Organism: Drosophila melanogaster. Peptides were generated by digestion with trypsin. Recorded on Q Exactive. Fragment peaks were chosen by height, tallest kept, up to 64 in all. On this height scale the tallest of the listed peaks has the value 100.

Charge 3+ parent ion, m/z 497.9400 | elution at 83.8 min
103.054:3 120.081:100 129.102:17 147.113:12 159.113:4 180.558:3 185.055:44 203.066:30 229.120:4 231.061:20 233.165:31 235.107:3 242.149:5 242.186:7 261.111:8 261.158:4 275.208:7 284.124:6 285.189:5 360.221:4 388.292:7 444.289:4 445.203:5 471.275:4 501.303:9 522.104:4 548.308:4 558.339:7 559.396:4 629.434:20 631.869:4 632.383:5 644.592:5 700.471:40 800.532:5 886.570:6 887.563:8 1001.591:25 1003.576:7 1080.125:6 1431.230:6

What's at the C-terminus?
It is lysine (K).

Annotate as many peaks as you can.
F immonium 120.081
y7 700.471
int FI-CO 233.165
a2 203.066
y10 1001.591
b2 231.061
y6 629.434
y1-H2O 129.102
y1 147.113
y10^2+ 501.303
y2 275.208
y3 388.292
int LK 242.186
y9 886.570
int VAA 242.149
int ID 229.120
int FI 261.158

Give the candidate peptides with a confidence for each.
DDFIDSVAAGILKK
Assignment confidence: 99%
Close rivals: -

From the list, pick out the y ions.
y1, y2, y3, y6, y7, y9 and y10.

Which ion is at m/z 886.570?
Ion y9 is the peak at m/z 886.570: the last 9 residues (SVAAGILKK), charge 1+.

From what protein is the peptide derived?
Dynein-1, subspecies f (Dhc98D, Q9VAV5), residues 4805 to 4818 (not unique: other genes encoding it, 1).

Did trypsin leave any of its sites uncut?
Missed cleavage count: 1; located after K13.